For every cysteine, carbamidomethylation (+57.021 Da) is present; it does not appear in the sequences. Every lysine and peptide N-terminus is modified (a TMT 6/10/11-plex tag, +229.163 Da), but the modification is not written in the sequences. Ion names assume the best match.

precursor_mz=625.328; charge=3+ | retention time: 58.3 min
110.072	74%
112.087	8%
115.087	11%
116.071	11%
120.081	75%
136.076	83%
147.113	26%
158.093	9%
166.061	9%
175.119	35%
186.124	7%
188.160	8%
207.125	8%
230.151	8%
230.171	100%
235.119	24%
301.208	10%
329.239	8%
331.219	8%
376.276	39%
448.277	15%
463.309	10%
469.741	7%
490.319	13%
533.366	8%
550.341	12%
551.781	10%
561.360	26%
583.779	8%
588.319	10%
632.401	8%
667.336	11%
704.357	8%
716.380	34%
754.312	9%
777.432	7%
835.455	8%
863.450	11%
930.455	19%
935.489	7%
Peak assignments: 376.276 is y1 +K, 490.319 is y2 +N, 561.360 is y3 +A, 777.432 is y5 +TD, 331.219 is b1 +T, 588.319 is b4 +GQ(deam)A, 716.380 is b6 +AG, 863.450 is b7 +F, 835.455 is a7, 120.081 is F immonium, 136.076 is Y immonium, 230.171 is cleaved tag
Likeliest peptide: TGQ(deam)AAGFAYTDANK
How sure: 95%
Other candidates: none in contention
Modified residues: deamidation on Q3 | Formula: C77[13C]8H130N18[15N]2O27 | Share of listed intensity explained: 52%

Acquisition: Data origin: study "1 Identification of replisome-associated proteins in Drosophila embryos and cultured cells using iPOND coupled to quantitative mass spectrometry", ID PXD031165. The sample was sourced from Drosophila melanogaster. The sample: extract: iPOND streptavidin pull-down of EdU-labelled nascent chromatin; multiplexed conditions: EdU pulse and thymidine chase replicates. The protein sample was treated with trypsin for digestion. Fragmentation technique: HCD.